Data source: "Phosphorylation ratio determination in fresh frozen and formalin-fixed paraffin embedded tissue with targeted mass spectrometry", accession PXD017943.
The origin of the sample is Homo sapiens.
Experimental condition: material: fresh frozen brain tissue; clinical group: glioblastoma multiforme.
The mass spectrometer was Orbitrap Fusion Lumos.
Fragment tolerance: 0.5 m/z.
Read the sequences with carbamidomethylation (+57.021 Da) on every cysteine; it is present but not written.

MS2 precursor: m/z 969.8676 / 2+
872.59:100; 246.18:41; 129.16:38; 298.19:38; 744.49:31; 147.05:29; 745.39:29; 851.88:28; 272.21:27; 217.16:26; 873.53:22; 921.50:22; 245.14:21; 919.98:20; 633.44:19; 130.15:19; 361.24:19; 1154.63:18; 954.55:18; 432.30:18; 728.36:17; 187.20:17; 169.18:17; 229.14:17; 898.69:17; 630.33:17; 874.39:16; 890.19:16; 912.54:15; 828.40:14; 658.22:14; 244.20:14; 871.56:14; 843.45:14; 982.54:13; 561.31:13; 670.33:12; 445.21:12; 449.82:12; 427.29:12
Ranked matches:
#1 VSEEDQS[Phospho]LENS[Phospho]EADVK 0.70
#2 VS[Phospho]EEDQSLENS[Phospho]EADVK 0.25
Localization is not certain.
Organism: Homo sapiens
What each peak is for the first candidate: y1 147.05, y2 246.18, y3 361.24, y4 432.30, y5 561.31, y6 728.36, b2 187.20, b4 445.21, y1-H2O 129.16, y2-NH3 229.14, y6-H3PO4 630.33, y7-H3PO4 744.49, y15-H3PO4++ 871.56, b2-H2O 169.18, b3-H2O 298.19, b4-H2O 427.29, b6-H2O 670.33